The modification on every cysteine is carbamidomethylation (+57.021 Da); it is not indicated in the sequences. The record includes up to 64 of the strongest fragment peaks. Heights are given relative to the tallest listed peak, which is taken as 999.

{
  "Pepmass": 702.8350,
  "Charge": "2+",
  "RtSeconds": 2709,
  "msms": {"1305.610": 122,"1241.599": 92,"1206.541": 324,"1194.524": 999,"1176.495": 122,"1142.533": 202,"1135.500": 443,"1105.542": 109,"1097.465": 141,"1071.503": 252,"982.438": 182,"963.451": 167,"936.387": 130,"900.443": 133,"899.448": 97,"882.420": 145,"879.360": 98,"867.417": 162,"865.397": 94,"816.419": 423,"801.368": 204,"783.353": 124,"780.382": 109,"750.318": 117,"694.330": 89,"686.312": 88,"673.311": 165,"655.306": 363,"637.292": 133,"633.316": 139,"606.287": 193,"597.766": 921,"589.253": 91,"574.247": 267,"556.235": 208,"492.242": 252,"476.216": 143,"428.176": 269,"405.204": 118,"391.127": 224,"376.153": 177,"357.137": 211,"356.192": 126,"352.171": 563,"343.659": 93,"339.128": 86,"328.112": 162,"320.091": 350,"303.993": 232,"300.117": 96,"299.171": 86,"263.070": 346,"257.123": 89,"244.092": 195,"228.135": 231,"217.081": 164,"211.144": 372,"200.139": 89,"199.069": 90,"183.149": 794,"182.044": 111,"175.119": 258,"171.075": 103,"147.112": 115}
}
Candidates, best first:
1. PLPDDSFGATEQK [99%]
Formula: C61H93N15O23 | Monoisotopic mass: 1403.6569 Da | Precursor mass error: -1.0 ppm | Share of listed intensity explained: 33% | Bond coverage: 7 of 12 | From protein: Supervillin (SVIL, O46385) | Protein positions: 877-889 | Organism: Bos taurus | Precursor neutral mass: 1403.655 Da | Stretches of unproven order: P1-L2, G8-Q12
Identified fragments:
mz,ion
147.112,y1
633.316,y6
780.382,y7
867.417,y8
982.438,y9
1097.465,y10
1194.524,y11
597.766,y11++
211.144,b2
1176.495,y11-H2O
589.253,y11-NH3++
405.204,b4-H2O
183.149,a2
694.330,precursor-NH3++
328.112,int. PDD

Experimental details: The origin of the sample is Bos taurus. Recorded for this sample: material: testes parenchyma. Peptides were produced with trypsin as the protease. These are HCD spectra acquired on Q Exactive.